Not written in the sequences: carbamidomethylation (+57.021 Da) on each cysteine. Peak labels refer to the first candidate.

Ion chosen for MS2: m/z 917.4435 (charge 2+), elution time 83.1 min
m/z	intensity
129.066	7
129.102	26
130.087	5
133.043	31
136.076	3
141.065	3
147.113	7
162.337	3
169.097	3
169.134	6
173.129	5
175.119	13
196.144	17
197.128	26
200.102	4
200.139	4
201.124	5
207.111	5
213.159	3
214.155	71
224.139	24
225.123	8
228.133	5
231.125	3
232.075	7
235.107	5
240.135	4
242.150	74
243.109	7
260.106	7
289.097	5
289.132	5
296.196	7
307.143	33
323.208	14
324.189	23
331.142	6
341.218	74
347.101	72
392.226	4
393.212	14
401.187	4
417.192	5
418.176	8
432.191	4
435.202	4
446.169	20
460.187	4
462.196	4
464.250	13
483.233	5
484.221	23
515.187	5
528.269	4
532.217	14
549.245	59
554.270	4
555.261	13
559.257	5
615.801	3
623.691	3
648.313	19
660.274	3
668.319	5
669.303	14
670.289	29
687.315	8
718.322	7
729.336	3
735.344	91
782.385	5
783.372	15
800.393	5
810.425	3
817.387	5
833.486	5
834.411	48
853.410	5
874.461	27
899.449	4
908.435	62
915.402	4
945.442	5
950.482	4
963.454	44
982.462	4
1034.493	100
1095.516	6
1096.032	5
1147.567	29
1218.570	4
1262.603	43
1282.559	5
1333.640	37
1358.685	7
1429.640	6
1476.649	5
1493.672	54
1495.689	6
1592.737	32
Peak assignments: 129.102 is y1-18 | 130.087 is y1-17 | 133.043 is imm C(cam) | 147.113 is y1 | 213.159 is int LV | 214.155 is a2 | 224.139 is b2-18 | 225.123 is b2-17 | 232.075 is int CA | 242.150 is b2 | 243.109 is int NQ | 260.106 is int VC | 289.097 is int QC | 289.132 is y2-18 | 307.143 is y2 | 323.208 is b3-18 | 324.189 is b3-17 | 331.142 is int VCA | 341.218 is b3 | 347.101 is int CAD | 417.192 is y3-18 | 418.176 is y3-17 | 435.202 is y3 | 446.169 is int VCAD | 460.187 is int CADI | 483.233 is b4-18 | 484.221 is b4-17 | 532.217 is y4-17 | 549.245 is y4 | 554.270 is b5-18 | 555.261 is b5-17 | 648.313 is y5 | 669.303 is b6-18 | 670.289 is b6-17 | 687.315 is b6 | 718.322 is y6-17 | 735.344 is y6 | 782.385 is b7-18 | 783.372 is b7-17 | 800.393 is b7 | 817.387 is y7-17 | 834.411 is y7 | 853.410 is y15^2 | 908.435 is precursor-18^2 | 945.442 is y8-18 | 963.454 is y8 | 982.462 is b9-18 | 1034.493 is y9 | 1147.567 is y10 | 1262.603 is y11 | 1333.640 is y12 | 1476.649 is y13-17 | 1493.672 is y13 | 1592.737 is y14
Top candidate: QLVCADIAEVSVNQCK
Probability: 0.99
Mods: only the fixed ones | Chemical formula: C75H128N22O27S2 | Mass error: -2.0 ppm | Intensity explained: 82% | From protein: mRNA (guanine-N(7))-methyltransferase (NEMVEDRAFT_v1g12461, A7S6Z4) | Residues: 76-91 | Order not shown by the fragments: none

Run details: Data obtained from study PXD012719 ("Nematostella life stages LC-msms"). Species of origin: Nematostella vectensis. Proteolysis: trypsin. Instrument: Q Exactive; fragmentation: HCD.